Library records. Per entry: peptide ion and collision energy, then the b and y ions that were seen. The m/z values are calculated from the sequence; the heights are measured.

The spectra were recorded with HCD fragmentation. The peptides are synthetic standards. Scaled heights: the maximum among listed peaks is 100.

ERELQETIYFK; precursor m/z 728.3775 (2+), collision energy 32
147.113 60 y1
286.151 5 b2
294.181 96 y2
328.672 1 b5++
393.193 4 b6++
415.194 5 b3
443.717 23 b7++
457.245 61 y3
500.259 4 b8++
528.278 5 b4
570.329 8 y4
581.791 3 b9++
655.325 2 b10++
656.336 13 b5
663.856 20 y10++
671.376 11 y5
785.379 23 b6
800.419 5 y6
886.427 54 b7
928.477 5 y7
999.511 100 b8
1041.562 4 y8
1162.574 92 b9
1170.604 4 y9
1309.642 31 b10

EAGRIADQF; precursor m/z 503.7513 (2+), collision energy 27
166.086 49 y1
264.150 2 b5++
294.145 9 y2
299.669 9 b6++
357.182 15 b7++
409.172 3 y3
414.210 13 b4
421.212 1 b8++
480.209 3 y4
527.294 100 b5
598.331 85 b6
713.358 78 b7
841.416 58 b8

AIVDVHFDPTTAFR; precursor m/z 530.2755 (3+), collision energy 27
175.119 2 y1
185.128 25 b2
284.197 1 b3
322.187 1 y2
346.690 3 y6++
393.224 2 y3
494.272 5 y4
546.267 23 y9++
595.320 2 y5
595.801 24 y10++
653.315 18 y11++
692.373 18 y6
702.849 100 y12++
759.391 3 y13++
807.400 8 y7
897.446 1 b8
954.468 10 y8
1091.527 2 y9

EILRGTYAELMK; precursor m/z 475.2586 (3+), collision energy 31
147.113 29 y1
243.134 9 b2
278.153 33 y2
296.162 3 y5++
377.694 4 y6++
391.237 25 y3
520.280 28 y4
534.779 20 y9++
569.341 1 b5
591.317 100 y5
647.863 4 y11++
670.388 2 b6
754.380 21 y6
833.452 1 b7
855.428 1 y7
904.489 6 b8
912.450 2 y8

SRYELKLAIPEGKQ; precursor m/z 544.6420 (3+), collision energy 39
147.076 46 y1
244.140 11 b2
275.171 17 y2
279.648 23 y5++
332.193 41 y3
389.216 3 b6++
407.204 5 b3
445.758 36 b7++
461.235 13 y4
481.277 31 b8++
536.246 71 b4
537.819 2 b9++
558.288 100 y5
649.330 46 b5
671.372 8 y6
742.409 3 y7
743.425 1 b13++
777.425 50 b6
855.493 3 y8
890.509 9 b7
961.547 20 b8
1074.631 5 b9

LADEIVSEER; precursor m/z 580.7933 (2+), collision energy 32
175.119 17 y1
185.128 32 b2
300.155 28 b3
304.162 22 y2
429.198 28 b4
433.204 7 y3
520.236 53 y4
542.282 5 b5
619.305 100 y5
728.383 3 b7
732.389 44 y6
861.431 24 y7
976.458 69 y8
1047.495 26 y9

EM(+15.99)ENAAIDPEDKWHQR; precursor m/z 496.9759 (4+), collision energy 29
175.119 4 y1
277.085 3 b2
303.178 5 y2
365.849 25 y8+++
377.709 3 y5++
404.191 4 y9+++
435.222 6 y6++
440.236 8 y3
499.744 6 y7++
520.171 5 b4
548.270 100 y8++
591.208 18 b5
605.784 25 y9++
626.316 9 y4
662.245 8 b6
662.326 12 y10++
697.844 3 y11++
754.411 5 y5
869.438 6 y6
998.480 3 y7
1095.533 2 y8

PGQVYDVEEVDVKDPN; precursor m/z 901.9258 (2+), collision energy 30
133.061 6 y1
155.081 6 b2
230.114 85 y2
283.140 100 b3
345.140 34 y3
382.208 51 b4
458.225 13 y8++
473.235 37 y4
545.272 27 b5
572.304 18 y5
660.299 37 b6
687.331 20 y6
759.367 15 b7
786.399 6 y7
787.373 44 b14++
835.899 5 b15++
888.410 10 b8
915.442 9 y8
1017.452 15 b9
1044.484 11 y9
1116.521 15 b10
1143.553 8 y10
1231.548 26 b11
1258.580 8 y11
1330.616 12 b12
1421.643 18 y12
1520.712 6 y13
1573.738 19 b14

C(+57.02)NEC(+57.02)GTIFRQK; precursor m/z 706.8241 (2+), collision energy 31
147.113 13 y1
275.081 100 b2
275.171 13 y2
404.123 86 b3
431.272 36 y3
505.266 9 y8++
564.154 9 b4
569.787 10 y9++
578.341 69 y4
626.809 13 y10++
691.425 43 y5
722.223 4 b6
792.473 24 y6
849.494 94 y7
1009.525 95 y8
1138.567 60 y9
1252.610 5 y10